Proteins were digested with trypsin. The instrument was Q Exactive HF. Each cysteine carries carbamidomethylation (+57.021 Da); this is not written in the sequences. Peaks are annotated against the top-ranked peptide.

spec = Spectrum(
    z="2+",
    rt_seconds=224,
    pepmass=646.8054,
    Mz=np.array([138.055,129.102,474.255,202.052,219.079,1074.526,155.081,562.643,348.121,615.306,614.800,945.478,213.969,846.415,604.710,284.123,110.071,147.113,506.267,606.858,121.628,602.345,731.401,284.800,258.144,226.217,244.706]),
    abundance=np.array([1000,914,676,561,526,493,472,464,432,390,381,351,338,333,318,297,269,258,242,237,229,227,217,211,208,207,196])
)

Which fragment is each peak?
ion	m/z
y(1) +K	147.113
y(4) +PTE	474.255
y(5) +K	602.345
y(6) +E	731.401
y(7) +D	846.415
y(8) +V	945.478
y(9) +E	1074.526
b(2) +AM[+15.9949]	219.079
b(3) +E	348.121
y(1)-18	129.102
y(2)-18	258.144
b(2)-64	155.081
b(3)-64	284.123
precursor-64^2	614.800
precursor-64^2 13C	615.306

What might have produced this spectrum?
{"AM[+15.9949]EVDEKPTEK": "near certain"}

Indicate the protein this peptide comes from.
26S proteasome regulatory subunit 6A (ASPBRDRAFT_44893, A0A1L9UG72), residues 198 to 208.

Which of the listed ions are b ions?
b2 and b3.